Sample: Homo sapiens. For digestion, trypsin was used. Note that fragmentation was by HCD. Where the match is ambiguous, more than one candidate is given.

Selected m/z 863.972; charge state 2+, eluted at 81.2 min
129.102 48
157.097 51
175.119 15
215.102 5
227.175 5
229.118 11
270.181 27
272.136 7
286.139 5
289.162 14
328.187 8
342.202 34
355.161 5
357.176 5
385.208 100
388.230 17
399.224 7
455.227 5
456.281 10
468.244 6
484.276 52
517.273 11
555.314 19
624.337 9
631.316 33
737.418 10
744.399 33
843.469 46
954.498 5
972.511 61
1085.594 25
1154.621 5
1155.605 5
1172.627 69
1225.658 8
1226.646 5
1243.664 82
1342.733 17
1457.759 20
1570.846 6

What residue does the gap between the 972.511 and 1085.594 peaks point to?
Delta = 113.083; match: leucine or isoleucine (L/I) (residue mass 113.084).

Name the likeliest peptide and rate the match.
(carb)-ILDVASLEVLNEVNR, 0.99

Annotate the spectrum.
{"a1": 129.10, "b1": 157.10, "y1": 175.12, "DV internal": 215.10, "LD internal": 229.12, "b2": 270.18, "y2-NH3": 272.14, "DVA internal": 286.14, "y2": 289.16, "LDV internal": 328.19, "LEV internal": 342.20, "LNE internal": 357.18, "b3": 385.21, "y3": 388.23, "LDVA internal": 399.22, "a4": 456.28, "b4": 484.28, "y4": 517.27, "b5": 555.31, "b6-H2O": 624.34, "y5": 631.32, "b7-H2O": 737.42, "y6": 744.40, "y7": 843.47, "y8-H2O": 954.50, "y8": 972.51, "y9": 1085.59, "y10-H2O": 1154.62, "y10-NH3": 1155.61, "y10": 1172.63, "y11-H2O": 1225.66, "y11-NH3": 1226.65, "y11": 1243.66, "y12": 1342.73, "y13": 1457.76, "y14": 1570.85}

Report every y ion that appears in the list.
y1, y2, y3, y4, y5, y6, y7, y8, y9, y10, y11, y12, y13 and y14.

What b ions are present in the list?
b1, b2, b3, b4 and b5.

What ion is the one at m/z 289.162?
The peak at m/z 289.162 belongs to y2, i.e. the last 2 residues (NR), charge 1+.

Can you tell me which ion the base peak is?
m/z 385.208, ion b3, the first 3 residues (ILD), charge 1+.